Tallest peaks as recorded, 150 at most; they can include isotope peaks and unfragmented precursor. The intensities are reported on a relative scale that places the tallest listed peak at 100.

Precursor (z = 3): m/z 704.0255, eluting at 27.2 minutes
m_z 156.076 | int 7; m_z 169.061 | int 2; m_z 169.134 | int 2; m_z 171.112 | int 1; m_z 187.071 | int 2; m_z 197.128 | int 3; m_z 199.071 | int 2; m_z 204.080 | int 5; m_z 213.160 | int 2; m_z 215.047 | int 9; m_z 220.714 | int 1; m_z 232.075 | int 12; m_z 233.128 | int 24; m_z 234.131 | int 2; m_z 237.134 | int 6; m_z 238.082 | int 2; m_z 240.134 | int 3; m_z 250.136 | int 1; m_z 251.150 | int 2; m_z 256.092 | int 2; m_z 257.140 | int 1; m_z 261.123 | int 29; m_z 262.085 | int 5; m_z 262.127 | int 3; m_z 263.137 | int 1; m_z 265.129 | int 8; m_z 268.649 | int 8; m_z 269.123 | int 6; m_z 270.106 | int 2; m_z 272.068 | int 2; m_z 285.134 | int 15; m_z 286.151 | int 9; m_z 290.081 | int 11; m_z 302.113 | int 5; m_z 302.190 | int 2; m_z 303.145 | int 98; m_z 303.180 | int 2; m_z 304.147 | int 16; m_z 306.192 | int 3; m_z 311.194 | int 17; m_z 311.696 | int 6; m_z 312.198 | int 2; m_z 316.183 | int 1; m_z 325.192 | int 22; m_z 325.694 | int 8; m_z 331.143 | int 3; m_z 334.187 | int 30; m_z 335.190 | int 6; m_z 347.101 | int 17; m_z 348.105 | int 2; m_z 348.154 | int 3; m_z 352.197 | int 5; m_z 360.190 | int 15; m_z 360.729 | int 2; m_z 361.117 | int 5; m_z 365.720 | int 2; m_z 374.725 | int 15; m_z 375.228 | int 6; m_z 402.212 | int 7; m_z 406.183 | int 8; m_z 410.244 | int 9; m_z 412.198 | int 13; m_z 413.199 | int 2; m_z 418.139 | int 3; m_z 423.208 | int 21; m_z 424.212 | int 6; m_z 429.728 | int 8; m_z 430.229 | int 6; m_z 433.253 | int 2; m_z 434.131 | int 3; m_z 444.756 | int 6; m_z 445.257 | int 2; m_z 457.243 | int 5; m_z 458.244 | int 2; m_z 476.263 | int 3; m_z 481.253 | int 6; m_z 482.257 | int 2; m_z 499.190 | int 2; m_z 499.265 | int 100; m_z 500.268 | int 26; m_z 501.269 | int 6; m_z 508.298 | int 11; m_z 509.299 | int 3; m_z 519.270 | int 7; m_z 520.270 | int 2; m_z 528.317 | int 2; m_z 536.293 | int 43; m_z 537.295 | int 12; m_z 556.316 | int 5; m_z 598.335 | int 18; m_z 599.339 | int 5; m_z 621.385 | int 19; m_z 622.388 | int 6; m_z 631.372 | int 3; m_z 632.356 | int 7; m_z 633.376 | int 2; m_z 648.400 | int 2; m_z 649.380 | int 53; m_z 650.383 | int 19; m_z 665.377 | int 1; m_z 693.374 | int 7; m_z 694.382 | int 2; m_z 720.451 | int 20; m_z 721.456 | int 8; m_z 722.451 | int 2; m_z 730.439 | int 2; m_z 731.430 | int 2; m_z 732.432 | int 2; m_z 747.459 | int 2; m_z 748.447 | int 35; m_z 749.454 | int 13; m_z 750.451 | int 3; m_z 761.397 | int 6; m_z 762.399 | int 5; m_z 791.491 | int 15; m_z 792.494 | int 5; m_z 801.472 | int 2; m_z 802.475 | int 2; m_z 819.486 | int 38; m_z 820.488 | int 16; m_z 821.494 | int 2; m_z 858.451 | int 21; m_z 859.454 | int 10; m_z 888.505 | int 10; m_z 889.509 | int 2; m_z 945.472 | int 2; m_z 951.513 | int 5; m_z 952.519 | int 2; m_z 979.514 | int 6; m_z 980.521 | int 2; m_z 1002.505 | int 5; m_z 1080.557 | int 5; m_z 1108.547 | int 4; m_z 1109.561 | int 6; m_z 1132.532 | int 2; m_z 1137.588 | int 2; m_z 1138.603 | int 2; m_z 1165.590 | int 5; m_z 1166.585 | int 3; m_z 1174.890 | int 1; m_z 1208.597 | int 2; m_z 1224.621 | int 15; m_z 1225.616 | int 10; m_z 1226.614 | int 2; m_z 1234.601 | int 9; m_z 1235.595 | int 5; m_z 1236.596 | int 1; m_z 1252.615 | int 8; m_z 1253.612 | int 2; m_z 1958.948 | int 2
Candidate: ERHIIVAC(cam)EGSPYVPVHF
Confidence: 99%
Modified residues: carbamidomethylation on C8
Chemical formula: C96H144N26O26S
Calculated mass: 2109.0466 Da
Mass error: +3.8 ppm
Explained intensity: 88%
Backbone bonds with an ion: 15 of 17
Protein: Ribonuclease pancreatic (RNASE1, P07998)
Location: 131-148
Organism: Homo sapiens
Residues the ladder does not order: E1-R2, H17-F18
Identified fragments:
169.061: internal EG-H2O
169.134: internal VP-CO
171.112: internal VA
187.071: internal EG
197.128: internal VP
204.080: internal AC(cam)-CO
213.160: internal IV
232.075: internal AC(cam)
233.128: internal PY-CO
234.131: internal PY-CO 13C
237.134: internal VH
250.136: y4++
251.150: internal HI
261.123: internal PY
262.085: internal C(cam)E-CO
262.127: internal PY 13C
263.137: internal YV
268.649: b4++
269.123: b2-NH3
272.068: internal C(cam)E-H2O
285.134: y2-H2O
286.151: b2
290.081: internal C(cam)E
303.145: y2
304.147: y2 13C
316.183: b5-H2O++
325.192: b5++
325.694: b5++ 13C
331.143: internal VAC(cam)
334.187: internal PVH
335.190: internal PVH 13C
347.101: internal C(cam)EG
348.105: internal C(cam)EG 13C
348.154: internal SPY
360.190: internal PYV
361.117: internal AC(cam)E
365.720: b6-H2O++
374.725: b6++
375.228: b6++ 13C
402.212: y3
406.183: b3-NH3
410.244: b7++
418.139: internal AC(cam)EG
423.208: b3
424.212: b3 13C
429.728: y7++
430.229: y7++ 13C
433.253: internal VPVH
434.131: internal C(cam)EGS
457.243: internal PYVP
458.244: internal PYVP 13C
481.253: b8-H2O++
499.265: y4
500.268: y4 13C
501.269: y4 13C2
508.298: a4
509.299: a4 13C
519.270: b4-NH3
520.270: b4-NH3 13C
536.293: b4
537.295: b4 13C
556.316: internal PYVPV
598.335: y5
599.339: y5 13C
621.385: a5
622.388: a5 13C
631.372: b5-H2O
632.356: b5-NH3
649.380: b5
650.383: b5 13C
693.374: internal PYVPVH
694.382: internal PYVPVH 13C
720.451: a6
721.456: a6 13C
730.439: b6-H2O
748.447: b6
749.454: b6 13C
750.451: b6 13C2
761.397: y6
762.399: y6 13C
791.491: a7
792.494: a7 13C
801.472: b7-H2O
802.475: b7-H2O 13C
819.486: b7
820.488: b7 13C
821.494: b7 13C2
858.451: y7
859.454: y7 13C
945.472: y8
951.513: a8
952.519: a8 13C
979.514: b8
980.521: b8 13C
1002.505: y9
1080.557: a9
1108.547: b9
1137.588: a10
1165.590: b10
1166.585: b10 13C
1224.621: a11
1225.616: a11 13C
1226.614: a11 13C2
1234.601: b11-H2O
1235.595: b11-H2O 13C
1236.596: b11-H2O 13C2
1252.615: b11
1253.612: b11 13C

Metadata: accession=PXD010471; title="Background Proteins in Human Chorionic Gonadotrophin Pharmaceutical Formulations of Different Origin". Organism of origin: Homo sapiens. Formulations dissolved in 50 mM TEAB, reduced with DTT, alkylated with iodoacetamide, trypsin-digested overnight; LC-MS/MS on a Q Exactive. Digestion: trypsin. Instrument: Q Exactive, HCD.